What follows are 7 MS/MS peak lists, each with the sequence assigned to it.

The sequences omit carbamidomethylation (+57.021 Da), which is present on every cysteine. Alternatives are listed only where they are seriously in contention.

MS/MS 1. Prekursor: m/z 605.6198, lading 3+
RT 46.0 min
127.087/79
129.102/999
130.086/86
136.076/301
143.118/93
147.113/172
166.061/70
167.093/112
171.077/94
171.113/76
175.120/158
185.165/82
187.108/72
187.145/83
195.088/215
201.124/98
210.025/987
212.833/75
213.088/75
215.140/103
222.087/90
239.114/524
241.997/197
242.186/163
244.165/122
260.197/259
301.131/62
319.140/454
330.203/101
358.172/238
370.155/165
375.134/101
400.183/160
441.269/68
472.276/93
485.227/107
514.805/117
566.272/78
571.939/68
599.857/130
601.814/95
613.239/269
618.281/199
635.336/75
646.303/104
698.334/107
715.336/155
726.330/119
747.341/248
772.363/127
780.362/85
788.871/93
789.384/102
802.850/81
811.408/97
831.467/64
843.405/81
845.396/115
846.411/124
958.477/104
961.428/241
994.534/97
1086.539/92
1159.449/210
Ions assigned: 239.114 b_2, 319.140 y_2, 136.076 imm. Y, 613.239 b_5, 747.341 y_6, 961.428 y_8, 370.155 b_3, 846.411 y_7, 726.330 b_6, 485.227 b_8^2+, 698.334 a_6, 646.303 y_5, 375.134 int. MQD, 601.814 y_10^2+, 788.871 y_13^2+, 780.362 y_13-17^2+, 571.939 y_14^3+, 301.131 y_2-18
Proposed sequence: THMQDLKDVTNNVHY (0.99)

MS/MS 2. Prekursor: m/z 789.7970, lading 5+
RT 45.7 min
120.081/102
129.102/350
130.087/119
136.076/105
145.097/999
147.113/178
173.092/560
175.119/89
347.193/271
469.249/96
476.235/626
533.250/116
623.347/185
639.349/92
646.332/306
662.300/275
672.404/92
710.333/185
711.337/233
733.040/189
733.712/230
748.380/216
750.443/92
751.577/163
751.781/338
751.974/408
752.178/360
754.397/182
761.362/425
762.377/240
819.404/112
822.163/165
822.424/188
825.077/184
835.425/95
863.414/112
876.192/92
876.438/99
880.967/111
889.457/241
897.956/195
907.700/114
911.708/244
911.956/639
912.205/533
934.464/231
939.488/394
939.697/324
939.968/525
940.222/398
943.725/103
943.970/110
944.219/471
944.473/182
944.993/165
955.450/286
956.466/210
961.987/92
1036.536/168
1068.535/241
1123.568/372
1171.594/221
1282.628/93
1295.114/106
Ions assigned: 145.097 a_2, 476.235 y_4, 173.092 b_2, 761.362 y_7, 1123.568 y_10, 129.102 y_1-18, 662.300 y_6, 347.193 y_3, 889.457 y_8, 733.040 y_19^3+, 825.077 y_21^3+, 147.113 y_1, 1036.536 y_9, 944.993 y_16^2+, 130.087 y_1-17, 863.414 y_22^3+, 880.967 y_15^2+, 136.076 imm. Y, 120.081 imm. F
Proposed sequence: TAQGSSELRVDLVDFEGNHQFAKYKSFKVADEAEK isolated at M+1 (0.90)

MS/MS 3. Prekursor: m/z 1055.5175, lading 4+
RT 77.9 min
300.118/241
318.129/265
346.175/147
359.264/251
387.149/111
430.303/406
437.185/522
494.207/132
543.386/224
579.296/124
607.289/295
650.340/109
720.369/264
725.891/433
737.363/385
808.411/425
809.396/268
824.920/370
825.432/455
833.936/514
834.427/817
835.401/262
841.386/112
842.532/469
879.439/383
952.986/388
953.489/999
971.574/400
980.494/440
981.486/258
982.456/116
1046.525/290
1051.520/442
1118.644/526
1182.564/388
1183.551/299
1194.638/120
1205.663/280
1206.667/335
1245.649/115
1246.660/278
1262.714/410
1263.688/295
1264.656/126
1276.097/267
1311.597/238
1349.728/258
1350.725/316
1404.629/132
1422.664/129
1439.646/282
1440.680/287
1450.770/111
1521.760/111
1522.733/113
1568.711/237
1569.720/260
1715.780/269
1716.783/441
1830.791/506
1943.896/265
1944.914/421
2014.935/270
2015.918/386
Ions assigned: 437.185 int. LCY, 1830.791 y_17, 1051.520 y_11, 1716.783 y_16 M+1, 980.494 y_10, 808.411 y_8, 1944.914 y_18 M+1, 1182.564 y_12, 737.363 y_7, 879.439 y_9, 1439.646 y_14, 2014.935 y_19, 1715.780 y_16, 1943.896 y_18, 1569.720 y_15 M+1, 1311.597 y_13, 1568.711 y_15, 494.207 int. CYVA, 1422.664 y_14-17, 387.149 int. EQE, 650.340 y_6
Proposed sequence: TTAEREIVRDIKEKLCYVALDFEQEMATAASSSSLEK (0.90)

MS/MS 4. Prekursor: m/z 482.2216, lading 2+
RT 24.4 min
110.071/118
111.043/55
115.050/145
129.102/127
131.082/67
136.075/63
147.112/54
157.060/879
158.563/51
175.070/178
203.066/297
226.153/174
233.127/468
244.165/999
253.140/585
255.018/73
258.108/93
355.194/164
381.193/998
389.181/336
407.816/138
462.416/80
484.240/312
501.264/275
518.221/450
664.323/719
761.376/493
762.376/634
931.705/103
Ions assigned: 244.165 y_2, 381.193 y_6^2+, 664.323 y_5, 761.376 y_6, 518.221 int. PYQE, 389.181 int. PYQ, 484.240 y_4-17, 203.066 b_2, 501.264 y_4, 175.070 a_2, 226.153 y_2-18, 355.194 y_3-18, 129.102 y_1-18, 258.108 int. QE, 136.075 imm. Y, 147.112 y_1
Proposed sequence: SDPYQEPK (0.99)

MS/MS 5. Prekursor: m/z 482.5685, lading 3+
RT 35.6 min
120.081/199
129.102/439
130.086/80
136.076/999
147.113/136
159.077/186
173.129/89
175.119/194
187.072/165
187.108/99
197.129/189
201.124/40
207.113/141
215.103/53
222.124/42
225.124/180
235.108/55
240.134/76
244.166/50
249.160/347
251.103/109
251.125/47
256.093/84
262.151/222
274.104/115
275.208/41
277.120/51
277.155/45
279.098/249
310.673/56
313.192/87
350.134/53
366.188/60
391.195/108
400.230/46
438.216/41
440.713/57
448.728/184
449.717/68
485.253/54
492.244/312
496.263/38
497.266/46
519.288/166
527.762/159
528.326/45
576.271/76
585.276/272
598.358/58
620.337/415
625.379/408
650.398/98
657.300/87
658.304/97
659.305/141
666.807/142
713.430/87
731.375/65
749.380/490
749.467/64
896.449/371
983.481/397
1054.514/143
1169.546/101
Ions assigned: 136.076 imm. Y, 749.380 y_6, 620.337 y_5, 983.481 y_8, 896.449 y_7, 249.160 a_2, 492.244 y_8^2+, 585.276 y_10^2+, 279.098 int. YD, 262.151 y_2, 120.081 imm. F, 175.119 y_1, 159.077 int. AS, 448.728 y_7^2+, 519.288 y_4, 187.072 int. DA, 527.762 y_9^2+, 1054.514 y_9, 666.807 y_11^2+, 207.113 int. SF-28, 274.104 int. DAS, 251.103 int. YD-28, 391.195 y_3, 1169.546 y_10, 256.093 int. DAS-18, 576.271 y_10-18^2+, 731.375 y_6-18, 366.188 y_6-18^2+, 310.673 y_5^2+, 235.108 int. SF, 350.134 int. YDA, 277.120 int. FE, 277.155 b_2
Proposed sequence: LYDASFETKESR (0.99)

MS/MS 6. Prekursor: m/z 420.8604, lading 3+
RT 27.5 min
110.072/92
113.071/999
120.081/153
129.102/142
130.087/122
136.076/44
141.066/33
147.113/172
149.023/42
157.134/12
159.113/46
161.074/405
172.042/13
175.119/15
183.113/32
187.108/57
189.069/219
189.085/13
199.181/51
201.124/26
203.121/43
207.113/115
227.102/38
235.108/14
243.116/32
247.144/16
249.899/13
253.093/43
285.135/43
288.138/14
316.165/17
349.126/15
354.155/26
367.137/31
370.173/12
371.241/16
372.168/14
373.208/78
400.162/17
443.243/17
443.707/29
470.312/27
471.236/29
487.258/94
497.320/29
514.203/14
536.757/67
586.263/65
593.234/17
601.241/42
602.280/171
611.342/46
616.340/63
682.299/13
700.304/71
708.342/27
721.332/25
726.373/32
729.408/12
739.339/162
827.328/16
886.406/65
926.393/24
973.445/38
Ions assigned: 161.074 a_2, 189.069 b_2, 147.113 y_1, 602.280 y_5, 739.339 y_6, 120.081 imm. F, 129.102 y_1-18, 130.087 y_1-17, 207.113 int. SF-28, 110.072 imm. H, 373.208 y_3, 536.757 y_9^2+, 886.406 y_7, 187.108 y_3^2+, 253.093 int. HD, 285.135 int. FH, 973.445 y_8, 227.102 int. PE, 367.137 int. HDN, 471.236 int. VSFH, 443.707 y_7^2+, 354.155 int. SFH-18, 721.332 y_6-18, 400.162 int. FHD, 514.203 int. FHDN, 372.168 int. SFH, 235.108 int. SF, 288.138 b_3, 370.173 y_6^2+
Proposed sequence: GMVSFHDNPEK (0.99)

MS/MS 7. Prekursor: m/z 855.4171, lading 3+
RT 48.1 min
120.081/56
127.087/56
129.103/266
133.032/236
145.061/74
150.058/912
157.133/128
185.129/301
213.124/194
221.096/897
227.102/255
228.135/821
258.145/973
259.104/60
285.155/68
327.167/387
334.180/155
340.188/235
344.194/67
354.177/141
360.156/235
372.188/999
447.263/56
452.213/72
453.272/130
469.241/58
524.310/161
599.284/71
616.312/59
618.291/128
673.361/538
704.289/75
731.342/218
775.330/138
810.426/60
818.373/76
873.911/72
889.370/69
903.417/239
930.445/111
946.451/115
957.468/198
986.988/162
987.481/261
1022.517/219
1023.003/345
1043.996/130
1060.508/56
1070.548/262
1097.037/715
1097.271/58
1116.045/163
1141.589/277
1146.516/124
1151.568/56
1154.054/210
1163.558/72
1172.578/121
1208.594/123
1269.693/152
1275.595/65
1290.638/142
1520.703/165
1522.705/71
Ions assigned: 372.188 b_4, 258.145 b_3, 150.058 y_1, 221.096 y_2, 228.135 int. IN, 1097.037 y_19^2+, 673.361 y_6, 185.129 int. LA, 227.102 int. PE, 340.188 int. PEI, 360.156 int. PFD, 731.342 b_7, 1154.054 y_20^2+, 1116.045 b_20^2+, 524.310 int. PEILA, 334.180 y_3, 1290.638 y_11, 354.177 b_4-18, 453.272 int. PEIL, 157.133 int. LA-28, 618.291 int. PYKND, 1146.516 b_11, 1172.578 b_21^2+, 946.451 b_17^2+, 818.373 b_8, 704.289 int. PFDSQE, 145.061 b_2, 452.213 b_5-17, 599.284 b_6-17, 285.155 int. GIN, 344.194 a_4, 616.312 b_6, 469.241 b_5, 447.263 y_4, 120.081 imm. F
Proposed sequence: SGINPFDSQEAKPYKNDPEILAM (0.99)

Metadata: The sample analysed here came from Homo sapiens. Fragment ions were generated by HCD.